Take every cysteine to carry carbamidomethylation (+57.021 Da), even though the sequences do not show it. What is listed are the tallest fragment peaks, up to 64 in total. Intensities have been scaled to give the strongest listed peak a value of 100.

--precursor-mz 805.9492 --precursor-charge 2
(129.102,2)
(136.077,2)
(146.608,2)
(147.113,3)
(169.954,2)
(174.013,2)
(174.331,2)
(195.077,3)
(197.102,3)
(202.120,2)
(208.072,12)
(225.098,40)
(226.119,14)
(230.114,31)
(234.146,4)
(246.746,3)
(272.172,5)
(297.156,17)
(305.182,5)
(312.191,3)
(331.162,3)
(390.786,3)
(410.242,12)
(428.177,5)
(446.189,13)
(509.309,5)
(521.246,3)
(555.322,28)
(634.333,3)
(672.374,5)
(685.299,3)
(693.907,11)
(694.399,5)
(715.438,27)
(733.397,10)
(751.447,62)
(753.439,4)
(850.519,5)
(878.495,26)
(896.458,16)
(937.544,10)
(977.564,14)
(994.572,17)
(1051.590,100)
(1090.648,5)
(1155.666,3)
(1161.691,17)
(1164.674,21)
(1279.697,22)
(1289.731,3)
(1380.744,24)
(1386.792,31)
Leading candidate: SHPQALVYPLTVASK
Est. probability: 99%
Modifications: none | Error: +0.7 ppm | Share of listed intensity explained: 40% | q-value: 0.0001 | Measured neutral mass: 1609.884 Da
Marked peaks: 129.102 y1-18, 136.077 immonium Y, 147.113 y1, 197.102 a2, 225.098 b2, 234.146 y2, 297.156 PQA internal, 305.182 y3, 312.191 PLT internal, 410.242 PQAL internal, 509.309 PQALV internal, 521.246 b5, 634.333 b6, 672.374 PQALVY internal, 693.907 y13^2, 715.438 y7, 733.397 b7, 753.439 y14-18^2, 878.495 y8, 896.458 b8, 977.564 y9, 1090.648 y10, 1161.691 y11, 1289.731 y12, 1386.792 y13

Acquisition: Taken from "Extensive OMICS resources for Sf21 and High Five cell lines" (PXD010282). Species in the dataset: Spodoptera frugiperda and Trichoplusia ni. The sample: strain: High Five; material: cells; extract: tryptic peptides, high pH reversed-phase prefractionated; method: MaxQuant Andromeda peak list, HCD FTMS. Enzyme used for proteolysis: trypsin. Where isotope peaks gave a fragment's charge, it was converted to its singly charged m/z.